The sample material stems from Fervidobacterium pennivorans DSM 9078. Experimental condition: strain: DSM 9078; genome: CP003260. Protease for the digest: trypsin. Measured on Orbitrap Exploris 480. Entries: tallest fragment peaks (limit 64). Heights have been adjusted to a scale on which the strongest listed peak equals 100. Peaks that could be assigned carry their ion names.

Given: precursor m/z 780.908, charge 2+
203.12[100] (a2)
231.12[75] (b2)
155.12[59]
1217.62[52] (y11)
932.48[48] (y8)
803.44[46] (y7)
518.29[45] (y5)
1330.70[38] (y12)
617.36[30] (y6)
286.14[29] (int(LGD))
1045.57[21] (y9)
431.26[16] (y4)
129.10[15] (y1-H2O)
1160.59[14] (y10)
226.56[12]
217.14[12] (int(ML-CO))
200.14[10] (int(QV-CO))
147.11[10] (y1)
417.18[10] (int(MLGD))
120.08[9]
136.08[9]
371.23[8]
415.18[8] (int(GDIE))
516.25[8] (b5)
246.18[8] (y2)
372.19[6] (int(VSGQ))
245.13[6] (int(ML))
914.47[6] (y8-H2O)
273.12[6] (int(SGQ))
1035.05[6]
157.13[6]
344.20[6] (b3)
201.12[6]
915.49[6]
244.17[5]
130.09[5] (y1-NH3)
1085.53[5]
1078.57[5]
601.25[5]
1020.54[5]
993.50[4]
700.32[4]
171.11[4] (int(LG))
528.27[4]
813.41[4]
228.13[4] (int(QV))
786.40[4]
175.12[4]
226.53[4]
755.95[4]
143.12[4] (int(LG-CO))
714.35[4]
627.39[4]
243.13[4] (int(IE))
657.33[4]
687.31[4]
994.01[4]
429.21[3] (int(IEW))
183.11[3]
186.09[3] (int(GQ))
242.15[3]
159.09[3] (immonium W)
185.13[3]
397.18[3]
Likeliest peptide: VMLGDIEWVSGQVK [0.99]
PTMs: none
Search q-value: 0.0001
Protein's organism: Fervidobacterium pennivorans
Observed mass: 1559.801 Da
Order not fixed by the main ion series: V1-M2, G11-Q12